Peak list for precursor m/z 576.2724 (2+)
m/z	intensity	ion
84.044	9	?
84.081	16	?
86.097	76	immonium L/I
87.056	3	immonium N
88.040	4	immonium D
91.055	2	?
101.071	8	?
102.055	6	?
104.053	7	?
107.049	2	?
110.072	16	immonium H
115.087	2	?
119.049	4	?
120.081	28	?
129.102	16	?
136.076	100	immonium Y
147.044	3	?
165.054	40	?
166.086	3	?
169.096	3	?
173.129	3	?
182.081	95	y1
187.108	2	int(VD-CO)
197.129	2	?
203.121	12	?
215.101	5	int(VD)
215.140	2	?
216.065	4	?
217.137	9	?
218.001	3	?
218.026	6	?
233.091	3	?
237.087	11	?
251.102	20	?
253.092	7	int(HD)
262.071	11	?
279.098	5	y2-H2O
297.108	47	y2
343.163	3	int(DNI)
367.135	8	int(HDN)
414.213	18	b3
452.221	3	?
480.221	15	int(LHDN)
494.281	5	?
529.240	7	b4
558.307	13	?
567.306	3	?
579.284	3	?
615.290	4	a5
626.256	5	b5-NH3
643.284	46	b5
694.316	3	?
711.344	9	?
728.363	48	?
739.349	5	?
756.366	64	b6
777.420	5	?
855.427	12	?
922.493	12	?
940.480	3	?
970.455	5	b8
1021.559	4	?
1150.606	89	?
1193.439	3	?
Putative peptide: YLHDNIVDY 0.99
Modifications: none | Matched intensity: 54% | Cleavages seen: 6 of 8 | Protein match: 5-phosphohydroxy-L-lysine phospho-lyase (PHYKPL, Q8IUZ5) | Location: 84-92 | Protein's organism: Homo sapiens | Precursor neutral mass: 1150.530 Da | Stretches of unproven order: Y1-H3

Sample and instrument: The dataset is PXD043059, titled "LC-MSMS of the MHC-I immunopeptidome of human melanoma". The sample comes from Homo sapiens. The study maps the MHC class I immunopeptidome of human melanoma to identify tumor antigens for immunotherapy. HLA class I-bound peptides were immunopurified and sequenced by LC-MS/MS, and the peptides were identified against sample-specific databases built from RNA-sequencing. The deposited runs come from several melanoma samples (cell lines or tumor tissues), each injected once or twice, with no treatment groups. Sample details: extract: MHC class I immunoprecipitated peptides. Enzyme: none (no digestion step). The mass spectrometer was orbitrap.